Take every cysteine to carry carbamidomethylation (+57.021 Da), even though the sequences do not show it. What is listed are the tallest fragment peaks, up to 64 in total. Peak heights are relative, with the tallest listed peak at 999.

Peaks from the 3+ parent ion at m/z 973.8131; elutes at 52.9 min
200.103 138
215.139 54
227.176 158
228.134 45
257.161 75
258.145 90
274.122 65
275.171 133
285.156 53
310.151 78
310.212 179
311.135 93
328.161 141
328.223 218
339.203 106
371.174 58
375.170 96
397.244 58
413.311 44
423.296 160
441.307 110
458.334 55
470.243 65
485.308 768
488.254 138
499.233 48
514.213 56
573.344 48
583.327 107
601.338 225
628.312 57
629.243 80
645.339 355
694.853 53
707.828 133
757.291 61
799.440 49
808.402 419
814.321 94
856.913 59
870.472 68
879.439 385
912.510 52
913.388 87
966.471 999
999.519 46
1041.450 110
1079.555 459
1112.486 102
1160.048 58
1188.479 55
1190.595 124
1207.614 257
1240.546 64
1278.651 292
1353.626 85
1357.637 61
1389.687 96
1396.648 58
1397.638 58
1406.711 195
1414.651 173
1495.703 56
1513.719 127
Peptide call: IITLCPTAEDDQGVQAQLSAYCPIQK (0.99)
Matched intensity: 86% | Bonds covered: 19 of 25 | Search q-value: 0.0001 | Source protein: Putative OxPP cycle protein OpcA (opcA, P73720) | Location: 171-196 | Precursor neutral mass: 2918.417 Da
Identified fragments: QA internal (200.103) | IT internal (215.139) | b_2 (227.176) | VQ internal (228.134) | y_2-H2O (257.161) | y_2-NH3 (258.145) | LC internal (274.122) | y_2 (275.171) | QGV internal (285.156) | b_3-H2O (310.212) | QAQ internal (328.161) | b_3 (328.223) | PIQ internal (339.203) | LCP internal (371.174) | TLC internal (375.170) | a_4 (413.311) | b_4-H2O (423.296) | b_4 (441.307) | y_4 (485.308) | ITLC internal (488.254) | CPIQ internal (499.233) | PTAED internal (514.213) | a_5 (573.344) | b_5-H2O (583.327) | b_5 (601.338) | y_5-NH3 (628.312) | PTAEDD internal (629.243) | y_5 (645.339) | y_12-H2O²⁺ (694.853) | b_7 (799.440) | y_6 (808.402) | b_8 (870.472) | y_7 (879.439) | y_8 (966.471) | b_9 (999.519) | y_9 (1079.555) | y_21²⁺ (1160.048) | y_10-NH3 (1190.595) | y_10 (1207.614) | y_11 (1278.651) | b_12 (1357.637) | y_12-NH3 (1389.687) | b_13-H2O (1396.648) | b_13-NH3 (1397.638) | y_12 (1406.711) | b_13 (1414.651) | b_14-H2O (1495.703) | b_14 (1513.719)

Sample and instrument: Derived from Synechocystis sp. PCC 6803 substr. GT-I. Sample conditions: strain: PCC 6803 substrain GT-I; material: cells; medium: BG-11; setting: turbidostat photobioreactor, artificial day-night light regime, 7% CO2. The peptides result from digestion with trypsin. Run on Q Exactive HF, fragmented with HCD.